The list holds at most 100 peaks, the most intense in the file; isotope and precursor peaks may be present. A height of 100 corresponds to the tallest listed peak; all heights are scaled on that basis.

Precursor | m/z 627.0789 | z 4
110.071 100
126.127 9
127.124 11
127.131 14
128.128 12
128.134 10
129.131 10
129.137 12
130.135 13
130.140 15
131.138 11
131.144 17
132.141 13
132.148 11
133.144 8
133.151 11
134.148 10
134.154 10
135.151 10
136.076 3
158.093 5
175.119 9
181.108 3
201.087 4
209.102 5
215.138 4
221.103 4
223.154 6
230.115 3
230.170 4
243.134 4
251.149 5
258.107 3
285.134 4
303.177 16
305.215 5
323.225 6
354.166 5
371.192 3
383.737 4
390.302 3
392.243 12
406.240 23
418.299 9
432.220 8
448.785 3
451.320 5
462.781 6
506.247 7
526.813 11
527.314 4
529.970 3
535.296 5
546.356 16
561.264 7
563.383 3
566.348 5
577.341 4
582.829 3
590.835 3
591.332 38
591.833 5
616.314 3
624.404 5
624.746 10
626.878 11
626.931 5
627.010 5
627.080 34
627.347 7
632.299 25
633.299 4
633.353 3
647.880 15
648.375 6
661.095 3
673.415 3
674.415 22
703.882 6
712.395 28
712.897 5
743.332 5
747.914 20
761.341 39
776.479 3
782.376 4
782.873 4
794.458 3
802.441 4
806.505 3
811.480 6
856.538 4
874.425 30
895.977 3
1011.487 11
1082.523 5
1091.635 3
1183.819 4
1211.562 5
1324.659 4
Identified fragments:
  175.119 y1+ +R
  303.177 y3+ +GA
  432.220 y4+ +E
  561.264 y5+ +E
  632.299 y6+ +A
  761.341 y7+ +E
  874.425 y8+ +L
  1011.487 y9+ +H
  506.247 y9++
  1082.523 y10+ +A
  1211.562 y11+ +E
  1324.659 y12+ +L
  418.299 b1+ +(+304.21)-L
  546.356 b2+ +Q
  674.415 b3+ +Q
  811.480 b4+ +H
  406.240 b4++
  462.781 b5++ +I
  526.813 b6++ +Q
  591.332 b7++ +E
  647.880 b8++ +L
  712.395 b9++ +E
  747.914 b10++ +A
  158.093 y1-NH3+
  743.332 y7-H2O+
  782.376 y14-H2O++
  703.882 b9-NH3++
  390.302 a1+
  627.080 precursor++++
  181.108 int. AH-CO
  201.087 int. EA
  209.102 int. AH
  215.138 int. EL-CO
  223.154 int. HI-CO
  230.115 int. QE-CO
  243.134 int. EL
  251.149 int. HI
  258.107 int. QE
  371.192 int. IQE
  110.071 imm H
  305.215 whole tag
  126.127 reporter
  127.124 reporter
  127.131 reporter
  128.128 reporter
  128.134 reporter
  129.131 reporter
  129.137 reporter
  130.135 reporter
  130.140 reporter
  131.138 reporter
  131.144 reporter
  132.141 reporter
  132.148 reporter
  133.144 reporter
  133.151 reporter
  134.148 reporter
  134.154 reporter
  135.151 reporter
  527.314 b6++ isotope
  591.833 b7++ isotope
  633.299 y6+ isotope
  648.375 b8++ isotope
  712.897 b9++ isotope
  782.873 y14-H2O++ isotope
Possible sequences:
#1 (+304.21)-LQQHIQELEAHLEAEEGAR (very high)
Elemental formula: C101[13C]7H174N30[15N]2O36
Monoisotopic mass: 2504.2944 Da
Precursor mass error: -3.2 ppm
Protein: Myosin-14 (MYH14, Q7Z406)
Organism: Homo sapiens
Precursor neutral mass: 2504.286 Da
Order taken from the database: G17-A18

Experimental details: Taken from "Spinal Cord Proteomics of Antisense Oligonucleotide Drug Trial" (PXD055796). The sample was taken from Homo sapiens. Experimental condition: run type: fraction series; material: spinal cord tissue; extract: high-pH reversed-phase peptide fraction; fraction: 54. The proteins were cleaved with trypsin. Mass spectrometer: Orbitrap Astral. Fragmentation method: HCD.